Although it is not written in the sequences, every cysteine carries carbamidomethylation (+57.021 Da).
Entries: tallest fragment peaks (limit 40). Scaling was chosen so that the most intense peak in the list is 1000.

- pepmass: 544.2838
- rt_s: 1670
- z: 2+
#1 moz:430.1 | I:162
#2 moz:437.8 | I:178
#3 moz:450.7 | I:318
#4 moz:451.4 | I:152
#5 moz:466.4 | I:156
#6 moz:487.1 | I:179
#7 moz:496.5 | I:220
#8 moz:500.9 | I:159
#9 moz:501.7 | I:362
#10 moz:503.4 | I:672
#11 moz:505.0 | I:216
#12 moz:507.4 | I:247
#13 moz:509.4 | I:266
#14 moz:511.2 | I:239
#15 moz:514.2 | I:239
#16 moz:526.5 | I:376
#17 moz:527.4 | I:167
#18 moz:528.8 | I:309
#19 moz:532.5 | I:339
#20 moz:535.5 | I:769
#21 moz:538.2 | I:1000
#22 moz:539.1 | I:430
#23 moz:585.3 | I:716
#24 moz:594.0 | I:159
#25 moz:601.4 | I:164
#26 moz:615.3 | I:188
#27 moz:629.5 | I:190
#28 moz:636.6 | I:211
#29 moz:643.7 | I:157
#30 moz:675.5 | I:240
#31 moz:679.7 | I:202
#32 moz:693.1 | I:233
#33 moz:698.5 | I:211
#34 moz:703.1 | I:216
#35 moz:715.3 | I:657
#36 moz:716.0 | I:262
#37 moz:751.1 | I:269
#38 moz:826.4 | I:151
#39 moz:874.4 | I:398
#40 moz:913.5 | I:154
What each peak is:
503.4: y(4)
675.5: y(6) +GD
874.4: y(8) +AQ
437.8: y(8)(2+)
585.3: b(6)
698.5: b(7) +L
826.4: b(8) +Q
913.5: b(9) +S
535.5: precursor-H2O(2+)
Best hit: GRAQGDLQSR
Confidence: high
PTMs: none
Precursor error: +0.0 ppm
Share of listed intensity explained: 29%
Bonds covered: 6 of 9
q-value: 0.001
Source protein: Late secretory pathway protein AVL9 homolog isoform X1 (AVL9, A0ABM5GQK1)
Position in protein: 5-14
Species: Pogona vitticeps
Observed mass: 1086.553 Da

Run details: Organism(s): Pogona vitticeps. Peptides were generated by digestion with trypsin. Source instrument: Orbitrap Fusion Lumos. Low-resolution MS/MS; allow 0.5 m/z on fragment masses.